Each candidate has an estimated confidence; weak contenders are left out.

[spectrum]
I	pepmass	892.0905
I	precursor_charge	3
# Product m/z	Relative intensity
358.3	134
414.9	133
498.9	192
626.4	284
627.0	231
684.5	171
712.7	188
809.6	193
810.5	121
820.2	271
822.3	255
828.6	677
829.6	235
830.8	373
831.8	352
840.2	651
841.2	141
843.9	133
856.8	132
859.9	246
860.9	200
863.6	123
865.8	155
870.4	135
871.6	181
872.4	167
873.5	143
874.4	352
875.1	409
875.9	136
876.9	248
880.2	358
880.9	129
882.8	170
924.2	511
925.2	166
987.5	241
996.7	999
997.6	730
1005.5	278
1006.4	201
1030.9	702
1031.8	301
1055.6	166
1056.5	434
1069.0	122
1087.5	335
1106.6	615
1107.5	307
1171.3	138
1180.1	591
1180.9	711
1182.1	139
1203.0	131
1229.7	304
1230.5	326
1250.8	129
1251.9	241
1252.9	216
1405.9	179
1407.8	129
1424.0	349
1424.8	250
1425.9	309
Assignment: ESGDLLSGGVHGQADPSAPAPGSEWPR
Confidence in the match: good, 90%
Elemental formula: C114H172N34O41 | Theoretical neutral mass: 2673.2419 Da | Matched intensity: 39% | Bonds covered: 8 of 26 | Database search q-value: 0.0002 | Source protein: Uncharacterized protein (SELMODRAFT_442807, D8RWB4) | Protein positions: 138-164 | Organism: Selaginella moellendorffii | Stretches of unproven order: E1-S2, G3-L5, S7-V10, H11-D15, P16-A18, P19-A20, P21-P26
Peak identities: [(996.7, "y_9"), (997.6, "y_9 13C"), (1030.9, "y_21^2"), (828.6, "y_7"), (840.2, "b_18^2"), (924.2, "b_20^2"), (1424.0, "b_15"), (1087.5, "y_22^2"), (1229.7, "y_25^2"), (1424.8, "b_15 13C"), (1251.9, "y_12"), (829.6, "y_7 13C"), (1252.9, "y_12 13C"), (498.9, "y_9^2"), (712.7, "b_15^2"), (1405.9, "b_15-H2O"), (414.9, "y_7^2"), (1250.8, "b_26^2"), (880.9, "y_17^2")]

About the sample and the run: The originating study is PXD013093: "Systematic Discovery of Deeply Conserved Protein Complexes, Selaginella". Sample origin: Selaginella moellendorffii. Experimental condition: run type: fraction series; material: green tissue; extract: native protein extract, size exclusion chromatography; fraction: SEC fraction 06. The peptides come from proteins digested with trypsin. Acquisition instrument: Orbitrap Fusion Lumos. Low-resolution MS/MS; allow 0.5 m/z on fragment masses.